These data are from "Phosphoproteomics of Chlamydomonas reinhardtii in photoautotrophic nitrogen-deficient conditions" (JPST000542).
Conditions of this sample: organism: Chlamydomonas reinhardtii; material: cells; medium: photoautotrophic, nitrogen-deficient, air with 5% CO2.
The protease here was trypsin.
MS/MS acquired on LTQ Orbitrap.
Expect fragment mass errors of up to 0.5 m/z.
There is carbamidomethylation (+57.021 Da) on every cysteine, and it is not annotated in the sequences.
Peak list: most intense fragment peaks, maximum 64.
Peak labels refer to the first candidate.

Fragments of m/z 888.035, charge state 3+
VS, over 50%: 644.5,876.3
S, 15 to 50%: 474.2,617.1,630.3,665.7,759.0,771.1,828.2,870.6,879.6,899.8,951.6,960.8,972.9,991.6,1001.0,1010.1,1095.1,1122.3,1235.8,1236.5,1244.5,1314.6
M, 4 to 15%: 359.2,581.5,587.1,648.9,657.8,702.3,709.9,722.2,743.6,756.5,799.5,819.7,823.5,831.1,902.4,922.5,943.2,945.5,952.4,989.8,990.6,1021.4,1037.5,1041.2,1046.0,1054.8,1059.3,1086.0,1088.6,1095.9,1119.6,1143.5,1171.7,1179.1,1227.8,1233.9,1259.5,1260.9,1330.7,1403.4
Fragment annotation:
359.2 y3
474.2 y4
644.5 y6
743.6 y7
945.5 y9
630.3 y11^2
1330.7 y12
771.1 y14^2
799.5 y15^2
828.2 y16^2
899.8 y18^2
1122.3 b15
1403.4 b18
1010.1 b23^2
1095.1 b25^2
1244.5 b28^2
617.1 y12-H3PO4^2
657.8 b17-H2O^2
1001.0 b23-H2O^2
1046.0 b25-H3PO4^2
1086.0 b25-H2O^2
1143.5 b26-H2O^2
587.1 y5 or b8-H2O
702.3 b18^2 or b9-H2O
960.8 b23-H3PO4^2 or b22^2
1259.5 y11 or y27^2
Plausible peptides:
1. SGSGDGSGDGSGSGGPLAS(+79.97)M(+15.99)SDVGLDALR (likely)
2. SGSGDGSGDGSGSGGPLASM(+15.99)S(+79.97)DVGLDALR (unlikely)
The site of the modification is ambiguous.